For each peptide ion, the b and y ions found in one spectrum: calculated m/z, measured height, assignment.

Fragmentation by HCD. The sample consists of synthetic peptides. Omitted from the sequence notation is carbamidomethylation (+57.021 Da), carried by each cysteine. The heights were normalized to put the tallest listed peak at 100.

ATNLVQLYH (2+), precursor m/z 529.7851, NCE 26
659.351 = 100 = y5, 560.283 = 50 = y4, 886.478 = 45 = y7, 287.135 = 34 = b3, 772.435 = 29 = y6, 400.219 = 26 = b4
173.092 = 23 = b2, 319.140 = 18 = y2, 432.224 = 17 = y3, 156.077 = 16 = y1, 443.743 = 10 = y7++, 499.287 = 9 = b5
494.267 = 8 = y8++, 386.721 = 2 = y6++, 627.346 = 2 = b6, 740.430 = 2 = b7, 987.526 = 2 = y8, 330.179 = 1 = y5++

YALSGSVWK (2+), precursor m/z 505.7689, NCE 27
776.430 = 100 = y7, 235.108 = 65 = b2, 663.346 = 59 = y6, 847.467 = 32 = y8, 576.314 = 19 = y5, 333.192 = 14 = y2
348.192 = 6 = b3, 388.719 = 6 = y7++, 147.113 = 3 = y1, 432.261 = 2 = y3, 435.224 = 2 = b4, 519.293 = 2 = y4

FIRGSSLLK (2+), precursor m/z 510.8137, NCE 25
874.515 = 100 = b8, 761.430 = 75 = b7, 147.113 = 62 = y1, 260.197 = 25 = y2

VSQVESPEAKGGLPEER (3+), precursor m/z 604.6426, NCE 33
757.384 = 100 = y7, 591.809 = 82 = y11++, 635.325 = 62 = y12++, 749.381 = 56 = y14++, 700.362 = 55 = y6, 530.257 = 52 = y4
699.847 = 48 = y13++, 885.479 = 31 = y8, 1182.611 = 27 = y11, 856.926 = 24 = y16++, 175.119 = 22 = y1, 956.516 = 22 = y9
304.162 = 20 = y2, 315.166 = 19 = b3, 478.762 = 15 = y9++, 187.108 = 14 = b2, 643.341 = 13 = y5, 1269.643 = 12 = y12
443.243 = 10 = y8++, 813.410 = 9 = y15++, 265.632 = 8 = y4++, 1085.559 = 8 = y10, 1398.686 = 7 = y13, 543.277 = 5 = b5
414.235 = 4 = b4, 433.204 = 4 = y3, 856.405 = 1 = b8

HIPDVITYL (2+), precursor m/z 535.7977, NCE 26
295.165 = 100 = y2, 776.430 = 99 = b7, 675.382 = 79 = b6, 562.298 = 63 = b5, 251.150 = 43 = b2, 132.102 = 36 = y1
388.719 = 32 = b7++, 939.493 = 32 = b8, 396.213 = 17 = y3, 463.230 = 9 = b4, 338.195 = 8 = b6++, 470.250 = 3 = b8++

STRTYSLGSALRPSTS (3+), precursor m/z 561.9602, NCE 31
660.367 = 100 = y6, 875.458 = 84 = y9, 696.331 = 68 = b6, 731.405 = 59 = y7, 818.437 = 46 = y8, 106.050 = 45 = y1
547.283 = 45 = y5, 647.349 = 45 = b12++, 809.415 = 37 = b7, 866.437 = 35 = b8, 748.397 = 34 = y14++, 739.392 = 31 = b14++
789.915 = 29 = b15++, 189.087 = 20 = b2, 207.098 = 14 = y2, 391.182 = 13 = y4, 609.299 = 11 = b5, 953.469 = 11 = b9
1024.506 = 11 = b10, 348.669 = 10 = b6++, 405.211 = 8 = b7++, 446.236 = 8 = b4, 274.145 = 6 = y5++, 988.542 = 6 = y10
345.188 = 4 = b3, 409.722 = 4 = y8++, 477.238 = 3 = b9++

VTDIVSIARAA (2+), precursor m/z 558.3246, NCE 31
687.415 = 100 = y7, 588.346 = 99 = y6, 915.526 = 72 = y9, 316.150 = 50 = b3, 201.123 = 33 = b2, 800.499 = 24 = y8
429.234 = 18 = b4, 388.230 = 16 = y4, 1016.573 = 16 = y10, 501.314 = 14 = y5, 317.193 = 5 = y3

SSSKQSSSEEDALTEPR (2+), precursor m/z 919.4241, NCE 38
272.172 = 100 = y2, 686.383 = 64 = y6, 1320.591 = 62 = y12, 1233.559 = 32 = y11, 1448.650 = 25 = y13, 175.119 = 20 = y1
518.257 = 19 = b5, 930.453 = 19 = y8, 1146.527 = 19 = y10, 801.410 = 15 = y7, 1059.495 = 11 = y9, 401.214 = 9 = y3
502.262 = 8 = y4, 175.071 = 6 = b2, 615.346 = 6 = y5, 1663.777 = 6 = y15

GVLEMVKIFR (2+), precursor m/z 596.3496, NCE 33
922.518 = 100 = y7, 793.475 = 92 = y6, 518.305 = 70 = y8++, 662.435 = 59 = y5, 563.366 = 57 = y4, 1035.602 = 50 = y8
270.181 = 30 = b3, 461.763 = 25 = y7++, 435.271 = 24 = y3, 397.241 = 22 = y6++, 157.097 = 18 = b2, 399.224 = 17 = b4
322.187 = 13 = y2, 175.119 = 10 = y1, 567.839 = 10 = y9++, 530.264 = 7 = b5, 870.512 = 7 = b8, 757.428 = 5 = b7

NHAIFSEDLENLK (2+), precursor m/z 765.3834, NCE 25
252.109 = 100 = b2, 323.146 = 79 = b3, 1094.536 = 71 = y9, 1278.658 = 65 = y11, 1207.620 = 56 = y10, 436.230 = 45 = b4
708.362 = 32 = y12++, 947.468 = 27 = y8, 583.299 = 14 = b5, 616.366 = 13 = y5, 374.240 = 11 = y3, 147.113 = 9 = y1
914.400 = 8 = b8, 731.393 = 7 = y6, 860.436 = 7 = y7, 1027.484 = 6 = b9, 1156.527 = 6 = b10, 503.282 = 5 = y4
260.197 = 4 = y2, 670.331 = 4 = b6, 1270.570 = 4 = b11, 1383.654 = 4 = b12, 578.767 = 3 = b10++, 635.789 = 3 = b11++
799.373 = 3 = b7, 692.331 = 2 = b12++, 1415.717 = 2 = y12, 514.246 = 1 = b9++

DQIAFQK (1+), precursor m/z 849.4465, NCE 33
244.093 = 100 = b2, 357.177 = 71 = b3, 428.214 = 46 = b4, 422.240 = 38 = y3, 493.277 = 34 = y4, 275.171 = 20 = y2
606.361 = 10 = y5, 575.282 = 8 = b5, 147.113 = 6 = y1, 734.420 = 5 = y6, 703.341 = 1 = b6

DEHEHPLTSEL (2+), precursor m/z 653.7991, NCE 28
648.237 = 100 = b5, 588.252 = 90 = b10++, 858.374 = 48 = b7, 659.361 = 42 = y6, 480.215 = 38 = b8++, 511.178 = 35 = b4
429.691 = 31 = b7++, 523.731 = 29 = b9++, 132.102 = 24 = y1, 382.136 = 22 = b3, 531.764 = 20 = y9++, 261.145 = 17 = y2
449.224 = 17 = y4, 348.177 = 15 = y3, 959.422 = 14 = b8, 1175.496 = 12 = b10, 373.149 = 10 = b6++, 1046.454 = 9 = b9
745.290 = 8 = b6, 596.286 = 7 = y10++, 245.077 = 5 = b2, 925.463 = 5 = y8, 1062.521 = 5 = y9, 796.420 = 4 = y7
324.622 = 2 = b5++, 562.308 = 2 = y5